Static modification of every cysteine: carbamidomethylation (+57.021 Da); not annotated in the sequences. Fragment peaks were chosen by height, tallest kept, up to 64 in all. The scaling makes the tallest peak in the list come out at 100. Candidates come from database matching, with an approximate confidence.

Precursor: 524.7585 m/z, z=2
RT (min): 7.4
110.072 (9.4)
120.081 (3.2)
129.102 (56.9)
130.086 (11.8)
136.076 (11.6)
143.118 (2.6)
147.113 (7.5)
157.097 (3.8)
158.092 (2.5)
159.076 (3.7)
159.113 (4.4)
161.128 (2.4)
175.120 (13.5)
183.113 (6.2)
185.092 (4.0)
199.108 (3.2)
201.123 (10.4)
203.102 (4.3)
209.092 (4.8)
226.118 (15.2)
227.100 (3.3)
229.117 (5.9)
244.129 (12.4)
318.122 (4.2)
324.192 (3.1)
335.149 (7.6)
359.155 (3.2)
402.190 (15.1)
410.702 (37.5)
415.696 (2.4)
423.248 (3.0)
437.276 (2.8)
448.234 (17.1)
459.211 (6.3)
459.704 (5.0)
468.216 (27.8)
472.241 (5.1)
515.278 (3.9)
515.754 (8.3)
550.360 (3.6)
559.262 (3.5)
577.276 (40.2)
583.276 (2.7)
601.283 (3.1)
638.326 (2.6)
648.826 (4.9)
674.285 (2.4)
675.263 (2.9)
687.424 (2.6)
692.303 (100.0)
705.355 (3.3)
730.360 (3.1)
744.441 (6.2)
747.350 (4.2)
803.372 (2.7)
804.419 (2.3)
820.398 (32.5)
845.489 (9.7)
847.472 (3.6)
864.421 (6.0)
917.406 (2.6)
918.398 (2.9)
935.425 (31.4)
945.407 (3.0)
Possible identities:
1) LDKDELCR (prob. 0.99)
Molecular formula: C42H73N13O16S | Calculated monoisotopic mass: 1047.5019 Da | Protein match: NAD-specific glutamate dehydrogenase (GDH2, P33327) | Protein positions: 788-795 | Organism: Saccharomyces cerevisiae | Observed mass: 1047.502 Da | Order not fixed by the main ion series: none
Matched peaks: y_1-NH3 (158.092), y_1 (175.120), a_2 (201.123), b_2 (229.117), internal DK (244.129), y_2-NH3 (318.122), y_2 (335.149), internal DKD (359.155), y_6-NH3(2+) (402.190), y_6(2+) (410.702), y_3 (448.234), y_7-H2O(2+) (459.211), y_7-NH3(2+) (459.704), y_7(2+) (468.216), b_4 (472.241), precursor-H2O(2+) (515.754), y_4-H2O (559.262), y_4 (577.276), b_5-H2O (583.276), b_5 (601.283), y_5 (692.303), y_6-NH3 (803.372), y_6 (820.398), y_7-H2O (917.406), y_7-NH3 (918.398), y_7 (935.425)

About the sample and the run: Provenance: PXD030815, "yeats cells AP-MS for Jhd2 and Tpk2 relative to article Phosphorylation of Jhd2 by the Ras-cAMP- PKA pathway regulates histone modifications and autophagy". In terms of species, the sample is from Saccharomyces cerevisiae. The peptides come from proteins digested with trypsin. MS2 spectra: HCD, acquired on Q Exactive HF.